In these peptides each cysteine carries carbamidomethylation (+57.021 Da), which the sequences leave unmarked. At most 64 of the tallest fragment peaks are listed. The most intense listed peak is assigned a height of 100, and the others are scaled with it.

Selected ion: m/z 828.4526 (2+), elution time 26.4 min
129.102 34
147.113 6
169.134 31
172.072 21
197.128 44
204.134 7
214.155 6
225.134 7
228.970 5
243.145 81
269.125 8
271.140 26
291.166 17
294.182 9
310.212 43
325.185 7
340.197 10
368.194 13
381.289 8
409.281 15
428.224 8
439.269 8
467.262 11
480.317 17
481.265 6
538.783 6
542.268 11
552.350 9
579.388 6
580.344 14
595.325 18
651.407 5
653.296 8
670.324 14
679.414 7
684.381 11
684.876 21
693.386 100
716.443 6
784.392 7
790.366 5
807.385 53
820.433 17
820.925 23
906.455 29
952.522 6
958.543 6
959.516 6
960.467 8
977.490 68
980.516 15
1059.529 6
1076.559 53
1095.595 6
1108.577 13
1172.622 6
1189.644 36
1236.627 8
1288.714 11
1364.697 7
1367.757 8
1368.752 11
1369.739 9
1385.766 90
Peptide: GGGVPVLVAVHQNHSGK, near certain
Modifications: none | Monoisotopic mass: 1654.8903 Da | Precursor error: +0.2 ppm | Stretches of unproven order: none
Peak labels: 129.102: y1-H2O, 147.113: y1, 169.134: int VP-CO, 172.072: b3, 197.128: int VP, 204.134: y2, 243.145: a4, 271.140: b4, 291.166: y3, 310.212: int PVL, 340.197: a5, 368.194: b5, 409.281: int VPVL, 428.224: y4, 439.269: a6, 467.262: b6, 480.317: int PVLVA, 538.783: y10++, 542.268: y5, 552.350: a7, 579.388: int PVLVAV, 580.344: b7, 595.325: y11++, 653.296: y6-NH3, 670.324: y6, 679.414: b8, 684.381: y13-H2O++, 684.876: y13-NH3++, 693.386: y13++, 790.366: y7-NH3, 807.385: y7, 906.455: y8, 960.467: y9-NH3, 977.490: y9, 1059.529: y10-NH3, 1076.559: y10, 1172.622: y11-NH3, 1189.644: y11, 1288.714: y12, 1367.757: y13-H2O, 1368.752: y13-H2O isotope, 1385.766: y13
Another precursor seems to contribute: QLREEAGPVQQQFK (2+, m/z 829.44): 294.182: y2, 784.392: b7, 980.516: b9, 1108.577: b10, 1236.627: b11, 1364.697: b12

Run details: Conditions of this sample: organism: Metallosphaera javensis; material: whole cells; treatment: none (host monoculture). Enzymatic digestion was performed using trypsin. These are HCD spectra acquired on Orbitrap Exploris 480.